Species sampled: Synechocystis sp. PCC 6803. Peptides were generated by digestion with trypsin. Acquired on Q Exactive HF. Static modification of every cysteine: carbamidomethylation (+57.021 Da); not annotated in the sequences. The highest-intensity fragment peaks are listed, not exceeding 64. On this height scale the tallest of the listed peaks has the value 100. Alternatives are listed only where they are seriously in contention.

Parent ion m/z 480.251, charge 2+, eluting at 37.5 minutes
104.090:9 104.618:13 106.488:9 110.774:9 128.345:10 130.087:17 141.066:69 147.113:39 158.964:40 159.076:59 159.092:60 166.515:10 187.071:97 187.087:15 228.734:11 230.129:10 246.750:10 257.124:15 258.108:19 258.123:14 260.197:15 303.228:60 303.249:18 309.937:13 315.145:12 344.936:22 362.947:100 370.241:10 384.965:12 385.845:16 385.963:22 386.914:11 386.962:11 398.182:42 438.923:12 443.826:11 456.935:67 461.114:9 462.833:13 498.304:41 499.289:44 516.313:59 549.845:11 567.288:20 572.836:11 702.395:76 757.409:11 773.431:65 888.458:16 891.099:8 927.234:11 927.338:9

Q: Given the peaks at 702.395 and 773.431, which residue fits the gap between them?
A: A residue mass of 71.037, that of alanine (A), matches the observed gap of 71.036.

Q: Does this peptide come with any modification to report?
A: None.

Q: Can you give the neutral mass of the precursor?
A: 958.487 Da [(m/z − 1.00728) × 2].

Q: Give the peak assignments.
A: 130.087 (y1-NH3), 147.113 (y1), 159.076 (a2), 159.092 (Imm-W), 187.071 (b2), 230.129 (internal-AW-CO), 257.124 (internal-QQ), 258.108 (b3), 258.123 (internal-AW), 260.197 (y2), 315.145 (internal-WQ), 498.304 (y4-H2O), 499.289 (y4-NH3), 516.313 (y4), 702.395 (y5), 773.431 (y6), 888.458 (y7)

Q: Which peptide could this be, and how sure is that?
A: ADAWQQLK (99%)

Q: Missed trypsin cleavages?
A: Zero.